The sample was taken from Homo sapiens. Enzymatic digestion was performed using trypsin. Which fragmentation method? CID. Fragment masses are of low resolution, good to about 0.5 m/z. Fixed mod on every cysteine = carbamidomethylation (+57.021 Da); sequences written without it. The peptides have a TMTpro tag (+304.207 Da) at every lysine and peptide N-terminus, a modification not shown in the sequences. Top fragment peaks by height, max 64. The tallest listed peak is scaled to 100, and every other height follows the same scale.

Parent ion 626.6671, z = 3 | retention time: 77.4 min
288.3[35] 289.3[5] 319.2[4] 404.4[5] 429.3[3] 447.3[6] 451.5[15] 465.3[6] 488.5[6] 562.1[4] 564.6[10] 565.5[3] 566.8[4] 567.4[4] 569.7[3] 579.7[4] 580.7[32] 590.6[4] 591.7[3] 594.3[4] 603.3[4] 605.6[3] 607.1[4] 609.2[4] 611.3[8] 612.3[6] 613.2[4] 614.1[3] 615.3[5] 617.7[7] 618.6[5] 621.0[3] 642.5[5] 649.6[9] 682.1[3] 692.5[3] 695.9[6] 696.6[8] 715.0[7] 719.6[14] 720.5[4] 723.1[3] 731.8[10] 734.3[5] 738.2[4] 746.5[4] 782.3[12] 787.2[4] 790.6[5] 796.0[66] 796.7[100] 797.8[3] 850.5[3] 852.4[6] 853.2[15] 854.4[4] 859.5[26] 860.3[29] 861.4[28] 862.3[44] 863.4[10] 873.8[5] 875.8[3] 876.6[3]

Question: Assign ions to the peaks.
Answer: 796.0 is b10++, 288.3 is y2+, 580.7 is y9++, 719.6 is b3+, 731.8 is b9++, 488.5 is y4+, 404.4 is b1+, 790.6 is b4+, 746.5 is y6+, 720.5 is b3+ 13C, 590.6 is b2+

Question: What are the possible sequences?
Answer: {"VWEAWREEAELR": 0.99}